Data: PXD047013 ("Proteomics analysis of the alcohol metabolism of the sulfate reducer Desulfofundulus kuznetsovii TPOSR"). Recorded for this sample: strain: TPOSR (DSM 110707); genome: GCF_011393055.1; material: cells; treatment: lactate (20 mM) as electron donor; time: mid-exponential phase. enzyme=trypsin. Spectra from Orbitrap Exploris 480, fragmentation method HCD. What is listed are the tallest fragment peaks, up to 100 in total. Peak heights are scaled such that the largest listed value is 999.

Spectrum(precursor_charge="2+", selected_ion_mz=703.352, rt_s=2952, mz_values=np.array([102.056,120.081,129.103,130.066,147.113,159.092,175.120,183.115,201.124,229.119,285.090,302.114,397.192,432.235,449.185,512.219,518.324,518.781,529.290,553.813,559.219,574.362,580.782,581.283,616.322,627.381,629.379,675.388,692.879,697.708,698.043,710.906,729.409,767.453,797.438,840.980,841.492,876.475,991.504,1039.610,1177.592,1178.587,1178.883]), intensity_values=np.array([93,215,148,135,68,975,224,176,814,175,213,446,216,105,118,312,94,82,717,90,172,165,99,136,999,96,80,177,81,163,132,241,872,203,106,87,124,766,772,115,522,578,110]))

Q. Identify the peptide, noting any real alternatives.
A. EVWDFLSPWAR
Confidence: 0.99
Alternative assignments: n/a

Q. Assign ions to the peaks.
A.
- 102.06: a1
- 120.08: Imm-F
- 159.09: Imm-W
- 175.12: y1
- 201.12: a2
- 229.12: b2
- 302.11: internal WD
- 397.19: b3-H2O
- 432.24: y3
- 449.19: internal WDF
- 512.22: b4-H2O
- 529.29: y4
- 580.78: y9-NH3(2+)
- 581.28: y9-NH3(2+) 13C
- 616.32: y5
- 729.41: y6
- 876.48: y7
- 991.50: y8
- 1177.59: y9
- 1178.59: y9 13C

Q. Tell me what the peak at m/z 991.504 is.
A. The ion observed at m/z 991.504 is y8. It represents the last 8 residues (DFLSPWAR), charge 1+.

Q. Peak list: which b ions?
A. b2.

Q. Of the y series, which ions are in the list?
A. y1, y3, y4, y5, y6, y7, y8 and y9.